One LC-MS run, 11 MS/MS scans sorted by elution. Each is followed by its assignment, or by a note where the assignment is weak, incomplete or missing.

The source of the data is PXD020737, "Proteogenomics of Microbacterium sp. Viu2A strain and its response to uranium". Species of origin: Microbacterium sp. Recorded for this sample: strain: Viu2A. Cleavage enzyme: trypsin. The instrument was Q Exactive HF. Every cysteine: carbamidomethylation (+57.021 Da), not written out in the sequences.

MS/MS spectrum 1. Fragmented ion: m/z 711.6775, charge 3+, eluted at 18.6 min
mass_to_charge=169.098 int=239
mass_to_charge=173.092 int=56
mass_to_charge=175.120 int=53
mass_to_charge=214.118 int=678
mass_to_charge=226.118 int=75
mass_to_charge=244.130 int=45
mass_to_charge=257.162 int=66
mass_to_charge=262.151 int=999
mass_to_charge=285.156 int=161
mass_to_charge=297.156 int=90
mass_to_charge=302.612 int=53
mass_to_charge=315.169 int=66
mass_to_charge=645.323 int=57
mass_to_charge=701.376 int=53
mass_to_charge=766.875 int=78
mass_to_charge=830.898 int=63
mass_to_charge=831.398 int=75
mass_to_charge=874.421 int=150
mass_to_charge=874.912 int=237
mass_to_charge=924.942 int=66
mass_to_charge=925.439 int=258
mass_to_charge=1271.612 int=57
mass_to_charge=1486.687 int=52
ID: no peptide assigned

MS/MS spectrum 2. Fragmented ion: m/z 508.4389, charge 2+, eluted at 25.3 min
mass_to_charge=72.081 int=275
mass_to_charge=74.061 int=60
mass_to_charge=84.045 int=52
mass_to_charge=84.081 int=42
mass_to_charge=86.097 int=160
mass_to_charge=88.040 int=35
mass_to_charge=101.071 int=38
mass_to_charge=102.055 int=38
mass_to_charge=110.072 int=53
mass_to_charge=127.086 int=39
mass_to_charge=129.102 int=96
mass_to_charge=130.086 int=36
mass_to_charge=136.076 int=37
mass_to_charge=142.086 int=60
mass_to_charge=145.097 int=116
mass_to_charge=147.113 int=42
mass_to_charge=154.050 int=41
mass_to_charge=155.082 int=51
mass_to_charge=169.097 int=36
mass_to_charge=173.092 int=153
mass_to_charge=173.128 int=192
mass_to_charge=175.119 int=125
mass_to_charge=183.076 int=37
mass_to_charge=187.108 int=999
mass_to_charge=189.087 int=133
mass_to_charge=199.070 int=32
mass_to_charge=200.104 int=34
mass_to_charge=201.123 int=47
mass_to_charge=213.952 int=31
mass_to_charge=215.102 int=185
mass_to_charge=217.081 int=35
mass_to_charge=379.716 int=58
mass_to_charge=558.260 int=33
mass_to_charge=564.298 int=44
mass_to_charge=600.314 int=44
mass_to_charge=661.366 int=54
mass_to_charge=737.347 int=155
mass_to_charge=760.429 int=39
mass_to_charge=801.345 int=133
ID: not identified

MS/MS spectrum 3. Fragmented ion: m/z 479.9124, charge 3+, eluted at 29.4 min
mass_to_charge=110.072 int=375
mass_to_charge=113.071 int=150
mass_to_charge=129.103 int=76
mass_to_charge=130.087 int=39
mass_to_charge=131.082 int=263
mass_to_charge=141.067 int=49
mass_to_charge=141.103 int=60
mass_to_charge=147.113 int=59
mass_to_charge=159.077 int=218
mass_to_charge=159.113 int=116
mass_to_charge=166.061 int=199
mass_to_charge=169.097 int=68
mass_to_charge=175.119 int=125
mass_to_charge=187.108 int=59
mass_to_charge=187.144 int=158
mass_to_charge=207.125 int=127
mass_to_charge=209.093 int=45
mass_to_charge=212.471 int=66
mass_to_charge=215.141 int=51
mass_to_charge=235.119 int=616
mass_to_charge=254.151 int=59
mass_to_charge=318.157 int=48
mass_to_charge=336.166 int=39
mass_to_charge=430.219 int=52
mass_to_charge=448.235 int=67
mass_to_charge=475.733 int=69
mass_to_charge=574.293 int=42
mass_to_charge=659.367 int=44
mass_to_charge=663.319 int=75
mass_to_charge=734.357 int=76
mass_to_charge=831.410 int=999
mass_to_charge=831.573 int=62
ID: no peptide assigned

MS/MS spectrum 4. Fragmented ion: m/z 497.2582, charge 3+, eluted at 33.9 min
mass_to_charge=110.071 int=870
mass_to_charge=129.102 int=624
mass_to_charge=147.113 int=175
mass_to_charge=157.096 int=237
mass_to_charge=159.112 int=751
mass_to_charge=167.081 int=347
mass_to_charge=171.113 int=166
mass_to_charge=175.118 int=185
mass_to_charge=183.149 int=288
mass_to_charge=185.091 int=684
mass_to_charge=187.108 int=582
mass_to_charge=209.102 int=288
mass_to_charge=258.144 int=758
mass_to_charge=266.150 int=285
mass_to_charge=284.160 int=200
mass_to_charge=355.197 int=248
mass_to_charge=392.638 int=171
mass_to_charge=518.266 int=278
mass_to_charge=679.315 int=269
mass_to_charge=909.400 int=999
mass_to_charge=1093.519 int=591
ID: no peptide assigned

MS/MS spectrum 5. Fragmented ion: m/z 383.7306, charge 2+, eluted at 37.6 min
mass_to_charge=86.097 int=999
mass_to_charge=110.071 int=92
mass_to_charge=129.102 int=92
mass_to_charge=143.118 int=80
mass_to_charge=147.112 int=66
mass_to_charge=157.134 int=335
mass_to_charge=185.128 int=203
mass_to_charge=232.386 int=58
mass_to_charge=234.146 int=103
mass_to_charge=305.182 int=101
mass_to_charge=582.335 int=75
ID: LALYASK isolated at M+1
Certainty: 0.75
Other contenders: none of these (confidence 0.25)
Annotation: 86.097: imm(L/I), 129.102: y(1)-H2O, 147.112: y(1), 157.134: a(2), 185.128: b(2), 234.146: y(2), 305.182: y(3)

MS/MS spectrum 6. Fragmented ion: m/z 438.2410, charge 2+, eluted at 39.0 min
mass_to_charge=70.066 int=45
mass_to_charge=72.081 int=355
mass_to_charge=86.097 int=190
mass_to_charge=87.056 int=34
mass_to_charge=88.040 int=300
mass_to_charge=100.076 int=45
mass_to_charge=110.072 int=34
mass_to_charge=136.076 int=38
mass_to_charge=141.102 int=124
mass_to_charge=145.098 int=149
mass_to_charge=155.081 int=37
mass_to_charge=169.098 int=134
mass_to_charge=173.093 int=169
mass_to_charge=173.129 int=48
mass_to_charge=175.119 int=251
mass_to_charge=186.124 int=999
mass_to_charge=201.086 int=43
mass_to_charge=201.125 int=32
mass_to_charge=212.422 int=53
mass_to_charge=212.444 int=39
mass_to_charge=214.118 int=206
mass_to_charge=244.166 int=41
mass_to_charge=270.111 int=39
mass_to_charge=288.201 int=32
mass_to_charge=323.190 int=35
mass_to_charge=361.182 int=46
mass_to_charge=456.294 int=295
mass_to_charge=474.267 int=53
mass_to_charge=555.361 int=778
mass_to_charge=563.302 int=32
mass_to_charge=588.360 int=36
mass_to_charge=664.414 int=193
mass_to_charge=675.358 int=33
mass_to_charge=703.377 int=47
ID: not identified

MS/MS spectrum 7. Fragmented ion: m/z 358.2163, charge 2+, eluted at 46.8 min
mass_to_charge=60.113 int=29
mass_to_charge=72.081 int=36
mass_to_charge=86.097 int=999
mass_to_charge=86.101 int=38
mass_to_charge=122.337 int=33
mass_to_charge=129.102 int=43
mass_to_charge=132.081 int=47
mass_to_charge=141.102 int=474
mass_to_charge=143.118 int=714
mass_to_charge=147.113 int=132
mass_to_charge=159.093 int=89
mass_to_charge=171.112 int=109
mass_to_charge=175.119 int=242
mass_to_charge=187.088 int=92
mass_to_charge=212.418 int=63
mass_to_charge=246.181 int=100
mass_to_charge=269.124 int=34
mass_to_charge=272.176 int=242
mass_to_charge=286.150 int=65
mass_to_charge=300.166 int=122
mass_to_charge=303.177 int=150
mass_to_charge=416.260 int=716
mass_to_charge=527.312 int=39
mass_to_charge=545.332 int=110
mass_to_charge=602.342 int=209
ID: unidentified

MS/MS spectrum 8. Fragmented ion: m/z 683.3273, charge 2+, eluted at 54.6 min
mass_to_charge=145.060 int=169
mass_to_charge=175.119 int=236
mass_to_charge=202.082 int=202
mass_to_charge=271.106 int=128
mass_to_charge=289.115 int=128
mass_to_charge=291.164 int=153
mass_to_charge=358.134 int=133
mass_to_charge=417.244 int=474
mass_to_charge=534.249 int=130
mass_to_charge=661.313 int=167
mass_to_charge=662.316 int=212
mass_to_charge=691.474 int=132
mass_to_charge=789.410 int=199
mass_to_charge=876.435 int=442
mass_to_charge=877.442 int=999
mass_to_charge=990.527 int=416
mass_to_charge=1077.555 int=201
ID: not identified

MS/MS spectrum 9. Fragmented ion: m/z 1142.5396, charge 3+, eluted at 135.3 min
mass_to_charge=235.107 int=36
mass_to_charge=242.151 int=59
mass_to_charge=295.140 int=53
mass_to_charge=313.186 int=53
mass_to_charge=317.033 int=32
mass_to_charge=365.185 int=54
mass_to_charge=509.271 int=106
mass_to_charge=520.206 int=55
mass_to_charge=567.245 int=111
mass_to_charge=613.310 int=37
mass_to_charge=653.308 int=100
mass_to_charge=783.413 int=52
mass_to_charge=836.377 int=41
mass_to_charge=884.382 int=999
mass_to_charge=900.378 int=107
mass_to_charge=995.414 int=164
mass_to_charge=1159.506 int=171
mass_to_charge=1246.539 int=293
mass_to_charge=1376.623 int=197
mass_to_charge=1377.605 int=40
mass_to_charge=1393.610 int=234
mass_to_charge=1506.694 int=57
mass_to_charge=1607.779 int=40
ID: unidentified

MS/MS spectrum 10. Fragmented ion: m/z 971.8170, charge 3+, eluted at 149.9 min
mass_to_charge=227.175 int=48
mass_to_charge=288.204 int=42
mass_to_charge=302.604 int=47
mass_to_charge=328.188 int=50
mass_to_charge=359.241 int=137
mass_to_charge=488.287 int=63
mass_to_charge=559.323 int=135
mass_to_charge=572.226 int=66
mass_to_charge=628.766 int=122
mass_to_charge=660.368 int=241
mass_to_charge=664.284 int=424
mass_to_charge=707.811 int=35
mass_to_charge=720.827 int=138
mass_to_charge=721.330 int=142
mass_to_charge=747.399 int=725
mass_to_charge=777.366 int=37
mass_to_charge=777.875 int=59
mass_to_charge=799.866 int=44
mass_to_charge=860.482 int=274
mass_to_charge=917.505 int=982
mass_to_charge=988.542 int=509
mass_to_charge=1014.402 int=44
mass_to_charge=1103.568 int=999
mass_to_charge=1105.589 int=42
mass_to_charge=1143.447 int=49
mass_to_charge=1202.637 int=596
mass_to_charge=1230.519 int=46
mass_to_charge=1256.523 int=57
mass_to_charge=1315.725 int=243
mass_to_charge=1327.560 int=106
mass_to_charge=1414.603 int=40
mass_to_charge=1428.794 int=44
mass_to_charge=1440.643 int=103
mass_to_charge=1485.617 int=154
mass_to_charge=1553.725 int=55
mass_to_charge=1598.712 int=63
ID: none found

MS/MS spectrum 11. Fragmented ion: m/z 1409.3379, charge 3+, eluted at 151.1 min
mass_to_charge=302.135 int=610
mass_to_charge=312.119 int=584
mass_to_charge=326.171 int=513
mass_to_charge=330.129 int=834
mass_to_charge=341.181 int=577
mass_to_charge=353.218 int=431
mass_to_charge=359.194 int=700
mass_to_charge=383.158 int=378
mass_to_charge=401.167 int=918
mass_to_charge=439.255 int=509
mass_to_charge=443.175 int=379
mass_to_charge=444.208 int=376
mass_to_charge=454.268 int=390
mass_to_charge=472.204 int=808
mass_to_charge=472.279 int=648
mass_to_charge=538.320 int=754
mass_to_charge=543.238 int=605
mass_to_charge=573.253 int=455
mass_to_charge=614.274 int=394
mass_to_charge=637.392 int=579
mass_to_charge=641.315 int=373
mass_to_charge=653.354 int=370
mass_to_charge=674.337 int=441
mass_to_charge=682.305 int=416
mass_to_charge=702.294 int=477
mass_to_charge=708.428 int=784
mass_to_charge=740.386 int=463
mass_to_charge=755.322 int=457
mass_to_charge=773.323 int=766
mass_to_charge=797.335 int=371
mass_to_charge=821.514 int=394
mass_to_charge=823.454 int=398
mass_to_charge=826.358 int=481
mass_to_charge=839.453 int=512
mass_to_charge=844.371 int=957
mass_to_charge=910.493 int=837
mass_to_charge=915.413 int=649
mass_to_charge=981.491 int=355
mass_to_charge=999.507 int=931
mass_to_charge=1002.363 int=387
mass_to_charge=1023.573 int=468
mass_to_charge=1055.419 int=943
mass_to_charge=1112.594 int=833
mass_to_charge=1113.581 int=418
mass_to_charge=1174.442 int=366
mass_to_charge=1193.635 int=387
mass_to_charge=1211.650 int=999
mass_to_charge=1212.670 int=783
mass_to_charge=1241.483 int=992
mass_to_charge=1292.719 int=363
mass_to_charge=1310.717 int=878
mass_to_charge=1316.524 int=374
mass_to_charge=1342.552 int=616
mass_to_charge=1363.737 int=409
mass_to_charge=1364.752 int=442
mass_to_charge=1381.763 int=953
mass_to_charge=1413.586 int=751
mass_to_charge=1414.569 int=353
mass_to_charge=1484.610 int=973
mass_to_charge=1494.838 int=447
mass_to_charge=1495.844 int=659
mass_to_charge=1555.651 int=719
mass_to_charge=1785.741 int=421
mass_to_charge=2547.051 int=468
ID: no confident match